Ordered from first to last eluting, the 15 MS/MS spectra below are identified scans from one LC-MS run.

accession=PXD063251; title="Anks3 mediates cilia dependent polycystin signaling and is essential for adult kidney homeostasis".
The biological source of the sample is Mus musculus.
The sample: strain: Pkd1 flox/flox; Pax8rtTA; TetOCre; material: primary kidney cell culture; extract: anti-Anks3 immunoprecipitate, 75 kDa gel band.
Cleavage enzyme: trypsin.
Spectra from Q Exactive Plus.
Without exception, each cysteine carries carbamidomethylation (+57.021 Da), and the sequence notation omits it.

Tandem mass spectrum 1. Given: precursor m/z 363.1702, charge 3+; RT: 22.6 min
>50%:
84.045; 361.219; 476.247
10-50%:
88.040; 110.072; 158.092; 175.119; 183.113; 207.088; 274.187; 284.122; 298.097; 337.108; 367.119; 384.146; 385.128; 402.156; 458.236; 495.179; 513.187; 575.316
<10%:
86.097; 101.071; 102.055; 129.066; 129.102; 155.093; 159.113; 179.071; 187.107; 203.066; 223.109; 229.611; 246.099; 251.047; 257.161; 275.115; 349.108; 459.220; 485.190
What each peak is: 84.045 (imm(Q-NH3)) | 88.040 (imm(D)) | 101.071 (imm(Q)) | 110.072 (imm(H)) | 158.092 (y1-NH3) | 159.113 (int SV-CO) | 175.119 (y1) | 187.107 (int SV) | 203.066 (int DS) | 257.161 (y2-NH3) | 274.187 (y2) | 298.097 (b2) | 361.219 (y3) | 367.119 (b3-H2O) | 385.128 (b3) | 458.236 (y4-H2O) | 459.220 (y4-NH3) | 476.247 (y4) | 485.190 (a4) | 495.179 (b4-H2O) | 513.187 (b4) | 575.316 (y5)
Top hit: HCSQVDSVR
P(correct): 99%

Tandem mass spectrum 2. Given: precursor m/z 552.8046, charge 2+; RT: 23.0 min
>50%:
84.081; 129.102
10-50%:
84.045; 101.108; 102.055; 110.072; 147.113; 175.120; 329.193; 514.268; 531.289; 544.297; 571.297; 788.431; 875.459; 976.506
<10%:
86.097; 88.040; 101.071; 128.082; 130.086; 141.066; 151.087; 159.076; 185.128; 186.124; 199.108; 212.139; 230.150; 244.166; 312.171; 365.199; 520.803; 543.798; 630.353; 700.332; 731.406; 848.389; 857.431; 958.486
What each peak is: 84.081 (imm(K-NH3)) | 101.108 (a1) | 175.120 (y1) | 212.139 (b2-H2O) | 230.150 (b2) | 514.268 (y5-NH3) | 531.289 (y5) | 543.798 (parent-H2O^2) | 544.297 (parent-NH3^2) | 630.353 (y6) | 731.406 (y7) | 788.431 (y8) | 875.459 (y9) | 976.506 (y10)
Top hit: KTSGTVPGTTR
P(correct): 99%

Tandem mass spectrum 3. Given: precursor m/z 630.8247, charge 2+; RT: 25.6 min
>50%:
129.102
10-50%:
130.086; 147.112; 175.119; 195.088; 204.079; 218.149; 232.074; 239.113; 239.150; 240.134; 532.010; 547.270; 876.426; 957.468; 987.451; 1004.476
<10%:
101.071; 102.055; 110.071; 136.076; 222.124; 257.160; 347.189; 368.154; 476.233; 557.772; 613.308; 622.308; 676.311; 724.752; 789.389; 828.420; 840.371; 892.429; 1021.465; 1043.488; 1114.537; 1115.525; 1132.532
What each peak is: 101.071 (imm(Q)) | 102.055 (imm(E)) | 129.102 (y1-H2O) | 130.086 (y1-NH3) | 147.112 (y1) | 218.149 (y2) | 239.150 (b2-H2O) | 240.134 (b2-NH3) | 257.160 (b2) | 347.189 (y3) | 476.233 (y4) | 547.270 (y5) | 557.772 (b10^2) | 622.308 (parent-NH3^2) | 676.311 (y6) | 789.389 (y7) | 876.426 (y8) | 987.451 (y9-NH3) | 1004.476 (y9) | 1043.488 (b9) | 1114.537 (b10) | 1115.525 (y10-NH3) | 1132.532 (y10)
Top hit: KQQSLEAEEAK
P(correct): 99%

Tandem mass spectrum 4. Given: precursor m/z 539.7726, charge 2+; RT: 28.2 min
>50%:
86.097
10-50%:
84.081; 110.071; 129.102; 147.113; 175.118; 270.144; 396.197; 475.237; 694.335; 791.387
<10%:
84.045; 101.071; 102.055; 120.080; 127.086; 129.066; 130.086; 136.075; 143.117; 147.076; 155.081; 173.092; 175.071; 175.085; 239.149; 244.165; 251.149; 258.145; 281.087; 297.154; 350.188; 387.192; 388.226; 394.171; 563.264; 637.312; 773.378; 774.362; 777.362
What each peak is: 84.081 (imm(K-NH3)) | 86.097 (imm(L/I)) | 127.086 (int PG-CO) | 129.102 (y1-H2O) | 130.086 (y1-NH3) | 147.076 (a2) | 147.113 (y1) | 155.081 (int PG) | 175.071 (b2) | 270.144 (b3-H2O) | 387.192 (y8-H2O^2) | 396.197 (y8^2) | 637.312 (y6) | 694.335 (y7) | 773.378 (y8-H2O) | 774.362 (y8-NH3) | 791.387 (y8)
Top hit: SSLPGSTTSNK
P(correct): 99%

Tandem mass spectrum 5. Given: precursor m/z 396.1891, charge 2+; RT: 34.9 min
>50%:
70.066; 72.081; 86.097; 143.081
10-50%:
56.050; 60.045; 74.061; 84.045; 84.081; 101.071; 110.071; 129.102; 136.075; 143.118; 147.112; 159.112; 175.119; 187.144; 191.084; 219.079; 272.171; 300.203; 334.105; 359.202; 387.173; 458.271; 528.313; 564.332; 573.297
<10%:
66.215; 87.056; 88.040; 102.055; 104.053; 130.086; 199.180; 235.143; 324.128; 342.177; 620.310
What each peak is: 60.045 (a1) | 70.066 (imm(P)) | 72.081 (imm(V)) | 88.040 (imm(D)) | 104.053 (imm(M)) | 175.119 (y1) | 191.084 (a2) | 219.079 (b2) | 334.105 (b3) | 342.177 (y3-NH3) | 359.202 (y3) | 458.271 (y4) | 573.297 (y5)
Top hit: SMDVPSR
P(correct): 95%

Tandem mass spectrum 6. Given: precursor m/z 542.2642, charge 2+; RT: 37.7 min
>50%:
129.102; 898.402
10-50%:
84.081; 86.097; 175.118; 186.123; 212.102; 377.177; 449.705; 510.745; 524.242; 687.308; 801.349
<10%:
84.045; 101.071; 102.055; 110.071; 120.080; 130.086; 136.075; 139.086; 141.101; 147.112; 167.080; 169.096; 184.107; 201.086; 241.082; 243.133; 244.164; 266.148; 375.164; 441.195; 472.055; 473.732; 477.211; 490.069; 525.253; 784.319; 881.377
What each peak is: 84.081 (imm(K-NH3)) | 120.080 (imm(F)) | 136.075 (imm(Y)) | 169.096 (b2-NH3) | 175.118 (y1) | 184.107 (int PN-CO) | 186.123 (b2) | 212.102 (int PN) | 266.148 (b3-NH3) | 375.164 (int PNY) | 377.177 (y3) | 441.195 (y7-NH3^2) | 449.705 (y7^2) | 524.242 (y4) | 687.308 (y5) | 784.319 (y6-NH3) | 801.349 (y6) | 881.377 (y7-NH3) | 898.402 (y7)
Top hit: GKPNYFSDR
P(correct): 99%

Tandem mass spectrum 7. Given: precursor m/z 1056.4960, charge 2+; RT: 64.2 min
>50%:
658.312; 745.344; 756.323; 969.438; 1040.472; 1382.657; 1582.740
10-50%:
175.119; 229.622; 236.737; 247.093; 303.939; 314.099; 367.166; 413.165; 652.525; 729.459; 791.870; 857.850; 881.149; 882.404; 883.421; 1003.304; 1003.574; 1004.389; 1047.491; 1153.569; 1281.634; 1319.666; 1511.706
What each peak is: 175.119 (y1) | 314.099 (b3-H2O) | 413.165 (b4-H2O) | 658.312 (y5) | 745.344 (y6) | 791.870 (y14^2) | 882.404 (y7) | 969.438 (y8) | 1040.472 (y9) | 1047.491 (parent-H2O^2) | 1153.569 (y10) | 1382.657 (y12) | 1511.706 (y13) | 1582.740 (y14)
Top hit: EDSVVAETQLASHSPEEQR
P(correct): 99%

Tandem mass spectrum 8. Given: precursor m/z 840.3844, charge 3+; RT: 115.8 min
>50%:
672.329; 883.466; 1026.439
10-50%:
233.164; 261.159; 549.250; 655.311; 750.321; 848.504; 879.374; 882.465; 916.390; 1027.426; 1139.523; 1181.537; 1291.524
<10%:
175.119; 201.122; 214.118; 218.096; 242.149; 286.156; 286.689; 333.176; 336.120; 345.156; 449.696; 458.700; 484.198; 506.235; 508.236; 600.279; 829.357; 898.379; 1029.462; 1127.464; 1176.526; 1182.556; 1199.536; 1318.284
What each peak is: 333.176 (y3) | 549.250 (y5) | 750.321 (y7) | 829.357 (b8) | 879.374 (y8) | 898.379 (b9-H2O) | 916.390 (b9) | 1026.439 (y9) | 1029.462 (b10) | 1139.523 (y10) | 1199.536 (b12-H2O)
Top hit: VPESTGEESLSTYIFESNSEGEK
P(correct): 90%

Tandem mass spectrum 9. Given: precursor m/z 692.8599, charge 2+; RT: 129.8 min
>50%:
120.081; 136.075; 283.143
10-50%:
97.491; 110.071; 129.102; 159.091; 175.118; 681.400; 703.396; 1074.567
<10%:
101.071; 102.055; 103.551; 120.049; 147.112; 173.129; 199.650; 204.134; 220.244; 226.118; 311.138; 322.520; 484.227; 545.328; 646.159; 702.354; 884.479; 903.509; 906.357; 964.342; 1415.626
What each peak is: 120.081 (imm(F)) | 129.102 (y1-H2O) | 136.075 (imm(Y)) | 147.112 (y1) | 204.134 (y2) | 283.143 (a2) | 311.138 (b2) | 545.328 (y5) | 703.396 (y7) | 903.509 (y9) | 1074.567 (y11)
Top hit: FYGNSLSALLDGK
P(correct): 99%

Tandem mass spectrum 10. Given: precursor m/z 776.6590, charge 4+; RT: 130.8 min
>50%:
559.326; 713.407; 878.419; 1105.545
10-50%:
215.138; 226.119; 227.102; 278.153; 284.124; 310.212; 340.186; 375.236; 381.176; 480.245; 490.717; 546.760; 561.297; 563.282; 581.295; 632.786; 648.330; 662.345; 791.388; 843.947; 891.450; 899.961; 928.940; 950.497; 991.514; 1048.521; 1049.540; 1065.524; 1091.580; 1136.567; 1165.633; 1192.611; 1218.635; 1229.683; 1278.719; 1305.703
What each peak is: 215.138 (b2) | 227.102 (int EP) | 284.124 (int PGE) | 310.212 (b3-H2O) | 375.236 (y3) | 381.176 (int EPPG) | 480.245 (int PPGEV) | 561.297 (y5) | 581.295 (int PPGEVT) | 648.330 (int PPPQVE) | 662.345 (y6) | 791.388 (y7) | 878.419 (y8) | 891.450 (y18-NH3^2) | 899.961 (y18^2) | 1048.521 (y10) | 1105.545 (y11) | 1218.635 (y12) | 1305.703 (b12)
Top hit: ITLSDKPPPQVEPPGEVTLGGLSETADSLR
P(correct): 90%
Another precursor seems to contribute: GAPVGGHILSYLLEK (2+), giving 226.119 (b3) | 1165.633 (b12) | 1229.683 (y11) | 1278.719 (b13)

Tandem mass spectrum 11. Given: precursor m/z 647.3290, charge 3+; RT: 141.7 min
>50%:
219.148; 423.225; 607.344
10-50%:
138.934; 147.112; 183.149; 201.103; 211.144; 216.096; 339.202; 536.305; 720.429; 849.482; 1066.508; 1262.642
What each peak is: 147.112 (y1) | 183.149 (int PI-CO) | 211.144 (int PI) | 219.148 (a2) | 339.202 (int PIQ) | 423.225 (y3) | 536.305 (y4) | 607.344 (y5) | 720.429 (y6) | 849.482 (y7)
Top hit: FVPIQTEEM[+15.9949]ELAIFEK
P(correct): 90%

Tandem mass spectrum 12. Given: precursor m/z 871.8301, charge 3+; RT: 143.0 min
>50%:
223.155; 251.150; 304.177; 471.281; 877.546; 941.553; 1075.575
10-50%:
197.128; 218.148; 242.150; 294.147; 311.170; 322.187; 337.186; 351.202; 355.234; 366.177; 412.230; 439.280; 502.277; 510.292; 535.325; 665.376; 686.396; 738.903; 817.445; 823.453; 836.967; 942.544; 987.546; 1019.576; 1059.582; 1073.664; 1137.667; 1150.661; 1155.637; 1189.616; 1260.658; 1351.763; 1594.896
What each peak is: 197.128 (int PV) | 223.155 (a2) | 242.150 (int AAV) | 251.150 (b2) | 294.147 (y2) | 304.177 (b3-H2O) | 311.170 (int VPGG) | 322.187 (b3) | 337.186 (int PPAA) | 351.202 (int PVPG) | 412.230 (b8^2) | 439.280 (y9-CH4SO^2) | 471.281 (y9^2) | 502.277 (int PPGLH) | 510.292 (b10^2) | 535.325 (int PPAAVV) | 665.376 (b14^2) | 686.396 (b7) | 738.903 (b15^2) | 823.453 (b8) | 836.967 (b17^2) | 877.546 (y9-CH4SO) | 941.553 (y9) | 1019.576 (b10) | 1073.664 (y11-CH4SO) | 1137.667 (y11) | 1155.637 (b12-H2O) | 1594.896 (y16)
Top hit: HLAPPGLHPVPGGVFPVPPAAVVLM[+15.9949]K
P(correct): 90%

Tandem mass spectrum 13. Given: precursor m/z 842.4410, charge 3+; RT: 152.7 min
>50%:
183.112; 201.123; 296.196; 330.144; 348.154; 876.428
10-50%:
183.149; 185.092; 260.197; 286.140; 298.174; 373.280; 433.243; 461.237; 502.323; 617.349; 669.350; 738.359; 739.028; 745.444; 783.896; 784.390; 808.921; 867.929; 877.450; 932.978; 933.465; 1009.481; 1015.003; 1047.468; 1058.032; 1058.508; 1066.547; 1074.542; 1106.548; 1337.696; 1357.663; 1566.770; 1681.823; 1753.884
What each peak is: 183.112 (b2-H2O) | 185.092 (int PS) | 201.123 (b2) | 260.197 (y2) | 296.196 (b3-H2O) | 298.174 (int LPS) | 330.144 (int PSY-H2O) | 348.154 (int PSY) | 373.280 (y3) | 461.237 (int LPSY) | 502.323 (y4) | 617.349 (y5) | 669.350 (y11^2) | 745.444 (y6) | 783.896 (y14^2) | 867.929 (y16-NH3^2) | 876.428 (y16^2) | 932.978 (y17^2) | 1058.032 (y19^2) | 1106.548 (y20^2) | 1337.696 (y11) | 1566.770 (y14)
Top hit: VTLPSYLANGGDGFQM[+15.9949]IKDELLK
P(correct): 99%

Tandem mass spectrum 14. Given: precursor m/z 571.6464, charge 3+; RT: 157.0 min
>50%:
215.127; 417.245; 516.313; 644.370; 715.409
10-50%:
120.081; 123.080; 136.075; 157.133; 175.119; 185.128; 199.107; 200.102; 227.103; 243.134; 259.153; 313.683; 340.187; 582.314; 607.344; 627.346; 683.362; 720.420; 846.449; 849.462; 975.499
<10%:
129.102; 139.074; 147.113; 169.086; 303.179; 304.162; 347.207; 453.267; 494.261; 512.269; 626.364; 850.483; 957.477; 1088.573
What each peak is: 157.133 (a2) | 175.119 (y1) | 185.128 (b2) | 199.107 (int TP) | 200.102 (int AQ) | 227.103 (int PE) | 243.134 (int EL) | 304.162 (y2) | 313.683 (y5-H2O^2) | 340.187 (int PEL) | 417.245 (y3) | 453.267 (int PELL) | 494.261 (b5-H2O) | 512.269 (b5) | 516.313 (y4) | 582.314 (int PELLE) | 607.344 (b6-H2O) | 626.364 (y5-H2O) | 627.346 (y5-NH3) | 644.370 (y5) | 715.409 (y6) | 720.420 (b7-H2O) | 846.449 (y7) | 849.462 (b8-H2O) | 957.477 (y8-H2O) | 975.499 (y8) | 1088.573 (y9)
Top hit: LATPELLEMAQVLER
P(correct): 99%

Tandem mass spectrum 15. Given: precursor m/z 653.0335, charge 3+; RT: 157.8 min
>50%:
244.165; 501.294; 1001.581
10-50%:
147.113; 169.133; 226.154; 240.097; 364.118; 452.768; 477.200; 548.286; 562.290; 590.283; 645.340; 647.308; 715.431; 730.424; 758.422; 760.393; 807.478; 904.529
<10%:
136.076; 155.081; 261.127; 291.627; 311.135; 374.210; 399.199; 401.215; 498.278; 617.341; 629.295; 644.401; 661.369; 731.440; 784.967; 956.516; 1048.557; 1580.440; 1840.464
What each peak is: 147.113 (y1) | 155.081 (int GP) | 226.154 (y2-H2O) | 244.165 (y2) | 261.127 (int M[+15.9949]L) | 364.118 (int SEM[+15.9949]) | 374.210 (int M[+15.9949]LL) | 399.199 (int PPGF) | 401.215 (int PGFV) | 452.768 (y8^2) | 477.200 (b4) | 501.294 (y9^2) | 548.286 (int PGFVF) | 562.290 (a5) | 590.283 (b5) | 645.340 (int PPGFVF) | 661.369 (int PGFVFL) | 760.393 (b7) | 807.478 (y7) | 904.529 (y8) | 956.516 (b9) | 1001.581 (y9)
Top hit: ISEM[+15.9949]LLGPVPPGFVFLPK
P(correct): 90%